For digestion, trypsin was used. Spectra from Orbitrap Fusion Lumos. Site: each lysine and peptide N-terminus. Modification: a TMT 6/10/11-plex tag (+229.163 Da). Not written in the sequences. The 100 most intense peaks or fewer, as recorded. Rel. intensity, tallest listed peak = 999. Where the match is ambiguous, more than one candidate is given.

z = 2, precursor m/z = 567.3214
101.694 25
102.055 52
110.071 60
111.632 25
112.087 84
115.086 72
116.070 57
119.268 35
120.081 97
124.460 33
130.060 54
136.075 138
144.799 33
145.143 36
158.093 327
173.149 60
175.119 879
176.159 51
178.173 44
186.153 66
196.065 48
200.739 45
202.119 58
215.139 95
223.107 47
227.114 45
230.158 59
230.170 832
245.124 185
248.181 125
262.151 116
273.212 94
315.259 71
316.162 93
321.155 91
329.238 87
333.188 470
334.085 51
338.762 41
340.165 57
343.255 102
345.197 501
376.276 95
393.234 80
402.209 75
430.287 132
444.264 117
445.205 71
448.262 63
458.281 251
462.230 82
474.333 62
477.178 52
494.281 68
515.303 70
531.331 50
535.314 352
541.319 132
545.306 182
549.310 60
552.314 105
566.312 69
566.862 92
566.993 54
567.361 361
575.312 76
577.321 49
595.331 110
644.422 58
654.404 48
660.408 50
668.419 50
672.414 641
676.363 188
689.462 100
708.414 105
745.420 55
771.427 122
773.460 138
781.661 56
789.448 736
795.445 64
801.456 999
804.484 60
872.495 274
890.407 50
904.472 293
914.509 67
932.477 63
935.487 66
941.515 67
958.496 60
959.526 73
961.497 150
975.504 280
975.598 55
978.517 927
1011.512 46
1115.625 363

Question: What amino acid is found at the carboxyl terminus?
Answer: R (arginine).

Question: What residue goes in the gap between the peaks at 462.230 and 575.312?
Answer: That is a gap of 113.082, so it matches leucine or isoleucine (L/I) (residue mass 113.084).

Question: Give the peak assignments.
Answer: 175.119: y1 +R; 262.151: y2 +S; 333.188: y3 +A; 462.230: y4 +E; 575.312: y5 +L; 676.363: y6 +T; 789.448: y7 +I; 345.197: b1 +D; 458.281: b2 +I; 672.414: b4 +TL; 801.456: b5 +E; 872.495: b6 +A; 959.526: b7 +S; 158.093: y1-NH3; 245.124: y2-NH3; 316.162: y3-NH3; 445.205: y4-NH3; 223.107: y4-NH3(2+); 541.319: b3-H2O; 654.404: b4-H2O; 941.515: b7-H2O; 430.287: a2; 531.331: a3; 644.422: a4; 773.460: a5; 215.139: internal IT; 102.055: E immonium; 112.087: R-NH3 immonium; 230.170: tag ion

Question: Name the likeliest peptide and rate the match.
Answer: DITLEASR [0.99]